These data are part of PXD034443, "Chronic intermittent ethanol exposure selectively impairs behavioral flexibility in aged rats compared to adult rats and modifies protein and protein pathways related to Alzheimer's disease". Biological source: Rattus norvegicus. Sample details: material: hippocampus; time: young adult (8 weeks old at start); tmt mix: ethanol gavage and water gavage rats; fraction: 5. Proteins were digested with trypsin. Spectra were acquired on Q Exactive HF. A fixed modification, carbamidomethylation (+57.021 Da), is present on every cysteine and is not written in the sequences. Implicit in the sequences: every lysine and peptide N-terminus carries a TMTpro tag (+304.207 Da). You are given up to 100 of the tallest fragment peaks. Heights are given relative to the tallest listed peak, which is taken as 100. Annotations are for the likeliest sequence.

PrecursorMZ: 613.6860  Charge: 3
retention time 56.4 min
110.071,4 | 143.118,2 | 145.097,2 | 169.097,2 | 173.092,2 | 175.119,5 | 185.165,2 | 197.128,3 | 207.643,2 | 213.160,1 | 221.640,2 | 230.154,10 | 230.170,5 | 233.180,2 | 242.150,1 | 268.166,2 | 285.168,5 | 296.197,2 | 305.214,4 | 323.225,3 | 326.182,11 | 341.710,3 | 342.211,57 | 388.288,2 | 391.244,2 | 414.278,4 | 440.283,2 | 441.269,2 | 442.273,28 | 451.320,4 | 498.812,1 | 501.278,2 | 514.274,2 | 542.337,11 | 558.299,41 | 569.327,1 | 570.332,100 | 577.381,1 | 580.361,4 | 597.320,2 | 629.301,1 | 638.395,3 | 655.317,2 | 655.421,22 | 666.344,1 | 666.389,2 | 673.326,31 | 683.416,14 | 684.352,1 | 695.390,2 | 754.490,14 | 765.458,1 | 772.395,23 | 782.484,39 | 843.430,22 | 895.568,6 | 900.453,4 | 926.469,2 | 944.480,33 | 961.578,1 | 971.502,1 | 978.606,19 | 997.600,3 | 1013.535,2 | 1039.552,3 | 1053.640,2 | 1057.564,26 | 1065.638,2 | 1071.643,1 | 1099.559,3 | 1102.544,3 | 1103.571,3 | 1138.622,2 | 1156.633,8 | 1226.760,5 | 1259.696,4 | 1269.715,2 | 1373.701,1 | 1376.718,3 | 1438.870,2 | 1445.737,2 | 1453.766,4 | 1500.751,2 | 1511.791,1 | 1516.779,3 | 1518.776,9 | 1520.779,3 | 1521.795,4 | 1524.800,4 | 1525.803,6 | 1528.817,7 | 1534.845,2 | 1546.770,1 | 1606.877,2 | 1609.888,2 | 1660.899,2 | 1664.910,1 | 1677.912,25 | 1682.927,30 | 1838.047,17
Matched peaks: b2 (570.33), b3²⁺ (342.21), y6 (558.30), b4 (782.48), y10 (944.48), y7 (673.33), b1 (442.27), y11 (1057.56), y8 (772.40), a3 (655.42), y9 (843.43), b6-H2O (978.61), a4 (754.49), b3 (683.42), y3-NH3 (326.18), a2 (542.34), y12 (1156.63), b5 (895.57), y1 (175.12), H immonium (110.07), whole tag (305.21), a1 (414.28), y11-H2O (1039.55), y5 (501.28), b1²⁺ (221.64), b3-NH3 (666.39), int(TA) (173.09), y10-H2O (926.47), int(LV-CO) (185.17), int(PA) (169.10), int(TA-CO) (145.10), y13 (1269.72), y12-H2O (1138.62), y7-H2O (655.32), b4-NH3 (765.46), int(LV) (213.16), b6²⁺ (498.81), int(QL) (242.15)
Top candidate: HQLVLTAVDGGTPAR (0.99)
Chemical formula: C74[13C]7H136N22[15N]2O24
Calculated monoisotopic mass: 1838.0335 Da
Mass error: +1.5 ppm
Share of listed intensity explained: 70%
Bonds covered: 11 of 14
Source protein: Protocadherin gamma-C5 (Pcdhgc5, C6JUM5)
Position in protein: 208-222
Species: Rattus norvegicus
Measured neutral mass: 1838.036 Da
Residues whose order the peaks leave open: G11-A14